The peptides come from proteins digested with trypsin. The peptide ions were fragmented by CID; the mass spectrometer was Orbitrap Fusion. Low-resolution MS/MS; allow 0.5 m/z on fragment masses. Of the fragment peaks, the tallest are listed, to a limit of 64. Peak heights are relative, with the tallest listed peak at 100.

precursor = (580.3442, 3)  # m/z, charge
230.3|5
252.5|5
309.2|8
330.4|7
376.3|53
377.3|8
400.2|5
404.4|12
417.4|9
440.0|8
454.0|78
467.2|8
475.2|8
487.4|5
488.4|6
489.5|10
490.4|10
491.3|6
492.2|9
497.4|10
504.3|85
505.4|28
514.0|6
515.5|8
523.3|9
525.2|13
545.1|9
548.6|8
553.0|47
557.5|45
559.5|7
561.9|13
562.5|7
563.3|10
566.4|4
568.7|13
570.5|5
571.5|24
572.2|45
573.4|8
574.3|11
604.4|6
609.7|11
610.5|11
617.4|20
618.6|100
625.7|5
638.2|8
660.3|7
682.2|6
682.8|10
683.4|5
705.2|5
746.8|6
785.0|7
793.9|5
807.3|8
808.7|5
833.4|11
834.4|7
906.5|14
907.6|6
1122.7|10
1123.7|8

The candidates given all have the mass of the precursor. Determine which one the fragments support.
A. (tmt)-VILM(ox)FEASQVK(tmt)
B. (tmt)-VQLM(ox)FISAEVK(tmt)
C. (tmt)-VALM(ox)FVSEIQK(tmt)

The peptide is (tmt)-VALM(ox)FVSEIQK(tmt) (C).

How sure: 99%
Assignments: {"618.6": "b9^2", "504.3": "y2", "454.0": "b6^2", "376.3": "y1", "553.0": "b8-H2O^2", "505.4": "y2 isotope", "617.4": "y3", "906.5": "b6", "561.9": "b8^2", "404.4": "b5^2", "833.4": "y5", "574.3": "precursor-H2O^3", "497.4": "b7^2", "682.8": "b10^2", "1122.7": "b8", "417.4": "y5^2", "309.2": "y3^2", "467.2": "y6^2", "377.3": "y1 isotope", "807.3": "b5", "1123.7": "b8 isotope", "660.3": "b4", "834.4": "y5 isotope", "907.6": "b6 isotope", "488.4": "b7-H2O^2", "487.4": "y2-NH3", "400.2": "b2"}